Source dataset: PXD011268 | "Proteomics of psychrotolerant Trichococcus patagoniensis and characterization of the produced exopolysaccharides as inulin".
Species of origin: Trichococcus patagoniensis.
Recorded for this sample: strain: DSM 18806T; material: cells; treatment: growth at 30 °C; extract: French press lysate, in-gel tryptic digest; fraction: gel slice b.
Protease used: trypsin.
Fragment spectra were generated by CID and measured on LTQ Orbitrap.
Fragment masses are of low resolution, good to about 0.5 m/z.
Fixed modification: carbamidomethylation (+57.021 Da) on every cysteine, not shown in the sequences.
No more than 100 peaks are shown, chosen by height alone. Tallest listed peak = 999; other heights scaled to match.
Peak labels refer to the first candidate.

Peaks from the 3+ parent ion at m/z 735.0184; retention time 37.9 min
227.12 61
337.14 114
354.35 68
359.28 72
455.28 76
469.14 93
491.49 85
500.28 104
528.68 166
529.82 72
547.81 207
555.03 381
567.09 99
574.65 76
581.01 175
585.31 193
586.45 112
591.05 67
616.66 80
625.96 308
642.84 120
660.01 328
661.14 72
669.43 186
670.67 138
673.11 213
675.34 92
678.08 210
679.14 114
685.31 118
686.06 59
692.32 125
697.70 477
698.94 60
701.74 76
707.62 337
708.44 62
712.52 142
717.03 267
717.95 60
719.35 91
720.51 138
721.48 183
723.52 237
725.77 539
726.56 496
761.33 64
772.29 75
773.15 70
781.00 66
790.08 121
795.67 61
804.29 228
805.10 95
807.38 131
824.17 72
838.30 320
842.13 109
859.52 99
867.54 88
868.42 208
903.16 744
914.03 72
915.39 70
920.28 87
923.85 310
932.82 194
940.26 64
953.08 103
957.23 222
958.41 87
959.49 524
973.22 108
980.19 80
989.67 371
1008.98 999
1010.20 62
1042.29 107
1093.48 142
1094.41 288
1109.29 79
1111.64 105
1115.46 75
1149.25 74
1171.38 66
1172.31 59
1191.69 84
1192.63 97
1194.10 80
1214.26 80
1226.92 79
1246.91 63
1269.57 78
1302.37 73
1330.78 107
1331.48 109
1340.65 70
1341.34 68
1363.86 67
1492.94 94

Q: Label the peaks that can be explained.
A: 721.48 is y6, 868.42 is y7 +F, 1094.41 is y9 +PE, 547.81 is y9^2+, 625.96 is y10^2+ +R, 707.62 is y11^2+ +Y, 781.00 is y12^2+ +F, 838.30 is y13^2+ +D, 903.16 is y14^2+ +E, 959.49 is y15^2+ +L, 1008.98 is y16^2+ +V, 673.11 is y16^3+, 555.03 is b9^2+, 500.28 is a5

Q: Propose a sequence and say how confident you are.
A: SVVLEDFYRPEFM[Oxidation]PSNEK 0.99

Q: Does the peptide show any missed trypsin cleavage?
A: Missed cleavages: none.

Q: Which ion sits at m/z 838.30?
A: For m/z 838.30, the assignment is y13^2+: the last 13 residues (DFYRPEFMPSNEK), charge 2+.